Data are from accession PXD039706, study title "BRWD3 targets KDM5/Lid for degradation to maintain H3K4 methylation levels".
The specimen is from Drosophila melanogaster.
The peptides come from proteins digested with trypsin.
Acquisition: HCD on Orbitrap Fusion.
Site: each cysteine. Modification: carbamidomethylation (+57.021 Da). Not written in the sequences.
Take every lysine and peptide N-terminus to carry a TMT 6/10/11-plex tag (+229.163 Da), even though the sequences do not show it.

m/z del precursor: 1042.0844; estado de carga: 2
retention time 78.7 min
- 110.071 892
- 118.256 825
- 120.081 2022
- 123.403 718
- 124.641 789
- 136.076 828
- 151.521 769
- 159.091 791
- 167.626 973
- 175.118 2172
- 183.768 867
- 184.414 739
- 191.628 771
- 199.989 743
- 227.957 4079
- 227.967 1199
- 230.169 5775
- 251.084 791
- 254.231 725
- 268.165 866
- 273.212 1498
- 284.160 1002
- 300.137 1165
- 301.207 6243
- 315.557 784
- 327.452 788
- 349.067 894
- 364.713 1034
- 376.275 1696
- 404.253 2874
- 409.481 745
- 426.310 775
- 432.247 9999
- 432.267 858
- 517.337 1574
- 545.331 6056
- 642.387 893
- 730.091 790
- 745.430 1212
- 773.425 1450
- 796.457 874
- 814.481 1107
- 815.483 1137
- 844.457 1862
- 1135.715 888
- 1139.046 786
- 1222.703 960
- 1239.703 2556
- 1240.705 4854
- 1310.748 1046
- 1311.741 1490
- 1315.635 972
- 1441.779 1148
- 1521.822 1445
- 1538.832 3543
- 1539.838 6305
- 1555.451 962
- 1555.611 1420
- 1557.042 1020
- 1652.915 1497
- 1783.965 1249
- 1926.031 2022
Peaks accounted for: {"175.12": "y1 +R", "814.48": "y7", "1239.70": "y12", "1310.75": "y13 +A", "1441.78": "y14 +M", "1538.83": "y15 +P", "301.21": "b1 +A", "432.25": "b2 +M", "545.33": "b3 +L", "642.39": "b4 +P", "773.43": "b5 +M", "844.46": "b6 +A", "273.21": "a1", "404.25": "a2", "517.34": "a3", "745.43": "a5", "268.17": "PIG internal", "300.14": "PMA internal", "230.17": "whole tag", "815.48": "y7 13C", "1311.74": "y13 13C", "1539.84": "y15 13C"}
Proposed peptide: AMLPMAPIGSAPSITQIR
Confidence: probable
Modified residues: only the fixed ones; Calculated monoisotopic mass: 2082.1532 Da; Backbone bonds with an ion: 8 of 17; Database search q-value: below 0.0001; Protein: Anillin (scra, Q9V4P1); Protein's organism: Drosophila melanogaster; Order taken from the database: P7-A11, P12-I17